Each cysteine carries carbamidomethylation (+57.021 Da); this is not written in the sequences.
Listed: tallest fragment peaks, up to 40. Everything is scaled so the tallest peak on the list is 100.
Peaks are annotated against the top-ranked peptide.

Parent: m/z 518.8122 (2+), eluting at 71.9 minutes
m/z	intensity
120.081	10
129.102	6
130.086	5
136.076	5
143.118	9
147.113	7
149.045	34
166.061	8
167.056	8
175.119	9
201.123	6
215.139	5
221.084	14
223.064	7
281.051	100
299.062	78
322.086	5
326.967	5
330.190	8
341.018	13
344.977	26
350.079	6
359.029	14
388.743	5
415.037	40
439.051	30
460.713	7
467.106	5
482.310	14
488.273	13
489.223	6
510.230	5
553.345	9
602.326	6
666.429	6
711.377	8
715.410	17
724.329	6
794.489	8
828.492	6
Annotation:
y1 175.119
a2 215.139
y4 482.310
y5 553.345
y6 666.429
y7 794.489
Proposed peptide: LEQLAPLPR [0.90]
Theoretical neutral mass: 1035.6077 Da | Share of listed intensity explained: 9% | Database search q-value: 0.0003 | From protein: Multifunctional 2-oxoglutarate metabolism enzyme (kgd, P9WIS5) | Species: Mycobacterium tuberculosis | Neutral mass: 1035.610 Da | Order not shown by the fragments: L1-E2, P6-P8

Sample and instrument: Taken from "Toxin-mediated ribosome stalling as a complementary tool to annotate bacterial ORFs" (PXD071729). The sample was obtained from Mycobacterium tuberculosis H37Rv. The digest was prepared with trypsin. Instrument used: Orbitrap Eclipse.